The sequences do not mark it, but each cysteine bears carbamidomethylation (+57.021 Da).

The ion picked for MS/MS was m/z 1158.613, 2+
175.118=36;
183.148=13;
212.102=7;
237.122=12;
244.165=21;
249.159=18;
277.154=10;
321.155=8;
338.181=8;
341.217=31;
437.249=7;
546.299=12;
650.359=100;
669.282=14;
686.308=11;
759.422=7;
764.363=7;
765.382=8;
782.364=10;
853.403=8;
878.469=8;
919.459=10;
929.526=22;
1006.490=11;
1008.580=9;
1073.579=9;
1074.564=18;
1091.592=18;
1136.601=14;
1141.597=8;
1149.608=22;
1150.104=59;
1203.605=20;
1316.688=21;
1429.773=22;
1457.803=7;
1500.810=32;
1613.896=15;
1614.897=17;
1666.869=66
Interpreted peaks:
175.118  y1
338.181  y2
437.249  y3
650.359  y5
765.382  y6
878.469  y7
1091.592  y9
759.422  y13²⁺
929.526  y16²⁺
686.308  b7
1666.869  b16
321.155  y2-NH3
1073.579  y9-H2O
1074.564  y9-NH3
1203.605  y10-NH3
1316.688  y11-NH3
1429.773  y12-NH3
1500.810  y13-NH3
1613.896  y14-NH3
669.282  b7-NH3
782.364  b8-NH3
853.403  b9-NH3
1149.608  p-H2O²⁺
1150.104  p-NH3²⁺
341.217  internal NLL
1614.897  y14-NH3 13C
Ranking:
* GNTGENLLALLEGRLDNVVYR - very high
Mods: none
Chemical formula: C100H166N30O33
Bond coverage: 10 of 20
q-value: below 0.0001

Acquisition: Digestion protease: trypsin. Fragmentation was carried out by HCD, with Orbitrap Fusion Lumos as the instrument.